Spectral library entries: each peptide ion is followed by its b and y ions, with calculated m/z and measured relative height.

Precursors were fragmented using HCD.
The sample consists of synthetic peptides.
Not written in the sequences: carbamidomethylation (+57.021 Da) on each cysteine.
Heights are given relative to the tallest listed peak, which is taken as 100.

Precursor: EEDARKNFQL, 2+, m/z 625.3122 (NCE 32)
* 132.102 ... 10 y1
* 259.092 ... 37 b2
* 260.160 ... 35 y2
* 374.119 ... 12 b3
* 407.229 ... 14 y3
* 422.201 ... 15 b7²⁺
* 438.756 ... 63 y7²⁺
* 495.736 ... 60 b8²⁺
* 496.270 ... 38 y8²⁺
* 559.765 ... 100 b9²⁺
* 560.791 ... 36 y9²⁺
* 601.258 ... 24 b5
* 729.353 ... 40 b6
* 805.468 ... 12 y6
* 843.396 ... 96 b7
* 876.505 ... 20 y7
* 990.464 ... 75 b8
* 991.532 ... 68 y8

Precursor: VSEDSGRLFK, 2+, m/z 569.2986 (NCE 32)
* 147.113 ... 90 y1
* 187.108 ... 57 b2
* 294.181 ... 19 y2
* 476.248 ... 23 y8²⁺
* 519.764 ... 93 y9²⁺
* 620.388 ... 19 y5
* 707.420 ... 52 y6
* 822.447 ... 82 y7
* 844.416 ... 20 b8
* 951.489 ... 76 y8
* 1038.521 ... 100 y9

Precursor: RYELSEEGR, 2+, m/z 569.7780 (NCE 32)
* 175.119 ... 24 y1
* 232.140 ... 100 y2
* 320.172 ... 5 b2
* 361.183 ... 38 y3
* 449.214 ... 20 b3
* 490.226 ... 3 y4
* 562.298 ... 13 b4
* 577.258 ... 10 y5
* 649.330 ... 11 b5
* 690.342 ... 20 y6
* 778.373 ... 39 b6
* 819.384 ... 14 y7
* 907.416 ... 51 b7
* 964.437 ... 14 b8
* 982.448 ... 37 y8

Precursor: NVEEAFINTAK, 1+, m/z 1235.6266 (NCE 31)
* 147.113 ... 4 y1
* 214.119 ... 23 b2
* 218.150 ... 9 y2
* 319.198 ... 13 y3
* 343.161 ... 24 b3
* 433.241 ... 95 y4
* 472.204 ... 36 b4
* 543.241 ... 100 b5
* 546.325 ... 64 y5
* 690.309 ... 80 b6
* 693.393 ... 46 y6
* 764.430 ... 30 y7
* 803.393 ... 24 b7
* 893.473 ... 19 y8
* 1018.484 ... 13 b9
* 1022.515 ... 16 y9
* 1089.521 ... 5 b10

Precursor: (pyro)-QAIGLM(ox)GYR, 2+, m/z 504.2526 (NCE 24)
* 175.119 ... 23 y1
* 296.160 ... 26 b3
* 328.165 ... 7 y5²⁺
* 338.182 ... 5 y2
* 353.182 ... 54 b4
* 356.676 ... 45 y6²⁺
* 395.204 ... 50 y3
* 413.218 ... 91 y7²⁺
* 466.266 ... 31 b5
* 542.239 ... 93 y4
* 613.301 ... 11 b6
* 655.323 ... 24 y5
* 712.345 ... 100 y6

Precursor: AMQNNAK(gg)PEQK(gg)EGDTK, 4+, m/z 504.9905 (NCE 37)
* 147.113 ... 23 y1
* 203.085 ... 14 b2
* 248.160 ... 100 y2
* 331.143 ... 6 b3
* 420.209 ... 32 y4
* 445.186 ... 5 b4
* 533.251 ... 14 b12³⁺
* 549.251 ... 30 y5
* 559.229 ... 14 b5
* 573.275 ... 52 y9²⁺
* 630.266 ... 8 b6
* 694.344 ... 17 y10²⁺
* 791.389 ... 23 y6
* 919.448 ... 15 y7
* 1048.491 ... 18 y8
* 1145.543 ... 37 y9
* 1387.681 ... 5 y10

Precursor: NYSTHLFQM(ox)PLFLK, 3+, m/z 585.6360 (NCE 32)
* 147.113 ... 25 y1
* 260.197 ... 23 y2
* 278.114 ... 14 b2
* 309.205 ... 12 y5²⁺
* 365.146 ... 1 b3
* 382.722 ... 3 y6²⁺
* 407.265 ... 30 y3
* 520.349 ... 9 y4
* 603.252 ... 3 b5
* 617.402 ... 100 y5
* 645.357 ... 22 y10²⁺
* 695.881 ... 8 y11²⁺
* 716.336 ... 5 b6
* 739.397 ... 28 y12²⁺
* 764.438 ... 18 y6
* 820.929 ... 7 y13²⁺
* 863.405 ... 4 b7
* 892.496 ... 11 y7
* 991.463 ... 4 b8
* 1039.564 ... 21 y8
* 1152.649 ... 12 y9

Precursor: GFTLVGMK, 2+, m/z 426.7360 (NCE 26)
* 147.113 ... 10 y1
* 205.097 ... 18 b2
* 274.167 ... 1 y5²⁺
* 278.153 ... 5 y2
* 306.145 ... 9 b3
* 324.691 ... 2 y6²⁺
* 335.175 ... 27 y3
* 398.225 ... 1 y7²⁺
* 419.229 ... 1 b4
* 434.243 ... 39 y4
* 547.327 ... 30 y5
* 648.375 ... 100 y6

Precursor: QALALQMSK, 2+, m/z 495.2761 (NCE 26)
* 147.113 ... 10 y1
* 200.103 ... 20 b2
* 234.145 ... 21 y2
* 303.668 ... 2 y5²⁺
* 313.187 ... 16 b3
* 365.185 ... 29 y3
* 384.224 ... 2 b4
* 395.728 ... 10 y7²⁺
* 493.244 ... 48 y4
* 606.328 ... 92 y5
* 677.365 ... 100 y6
* 790.449 ... 73 y7
* 843.439 ... 1 b8
* 861.486 ... 12 y8

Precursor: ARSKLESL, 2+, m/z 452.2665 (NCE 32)
* 132.102 ... 61 y1
* 219.134 ... 99 y2
* 228.146 ... 12 b2
* 278.682 ... 20 b5²⁺
* 315.178 ... 8 b3
* 343.203 ... 50 b6²⁺
* 348.177 ... 5 y3
* 386.719 ... 64 b7²⁺
* 443.272 ... 86 b4
* 556.357 ... 50 b5
* 676.388 ... 6 y6
* 685.399 ... 100 b6
* 772.431 ... 14 b7

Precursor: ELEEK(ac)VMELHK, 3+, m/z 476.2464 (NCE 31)
* 147.113 ... 29 y1
* 243.134 ... 8 b2
* 284.172 ... 33 y2
* 329.173 ... 8 y5²⁺
* 372.177 ... 2 b3
* 378.707 ... 7 y6²⁺
* 397.256 ... 25 y3
* 463.760 ... 25 y7²⁺
* 526.298 ... 34 y4
* 528.281 ... 10 y8²⁺
* 592.803 ... 7 y9²⁺
* 657.339 ... 100 y5
* 756.407 ... 52 y6
* 926.513 ... 10 y7

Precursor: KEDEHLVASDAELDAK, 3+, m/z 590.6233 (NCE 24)
* 147.113 ... 6 y1
* 218.150 ... 34 y2
* 258.145 ... 1 b2
* 320.140 ... 25 b5²⁺
* 333.177 ... 5 y3
* 373.172 ... 9 b3
* 376.682 ... 90 b6²⁺
* 424.703 ... 2 y8²⁺
* 426.217 ... 95 b7²⁺
* 446.261 ... 10 y4
* 460.222 ... 3 y9²⁺
* 461.735 ... 59 b8²⁺
* 502.214 ... 2 b4
* 505.251 ... 14 b9²⁺
* 509.756 ... 6 y10²⁺
* 562.765 ... 21 b10²⁺
* 566.298 ... 5 y11²⁺
* 575.304 ... 10 y5
* 598.283 ... 10 b11²⁺
* 634.828 ... 3 y12²⁺
* 639.273 ... 54 b5
* 646.341 ... 21 y6
* 662.804 ... 17 b12²⁺
* 699.349 ... 9 y13²⁺
* 719.346 ... 6 b13²⁺
* 752.357 ... 28 b6
* 756.862 ... 9 y14²⁺
* 761.368 ... 21 y7
* 776.860 ... 36 b14²⁺
* 812.378 ... 10 b15²⁺
* 821.384 ... 27 y15²⁺
* 848.400 ... 53 y8
* 851.426 ... 8 b7
* 919.437 ... 100 y9
* 922.463 ... 4 b8
* 1018.505 ... 38 y10
* 1131.589 ... 3 y11

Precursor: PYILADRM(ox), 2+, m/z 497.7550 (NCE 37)
* 166.053 ... 21 y1
* 261.123 ... 100 b2
* 322.154 ... 14 y2
* 374.207 ... 15 b3
* 487.292 ... 1 b4
* 508.218 ... 27 y4
* 621.302 ... 51 y5
* 734.387 ... 45 y6
* 897.450 ... 22 y7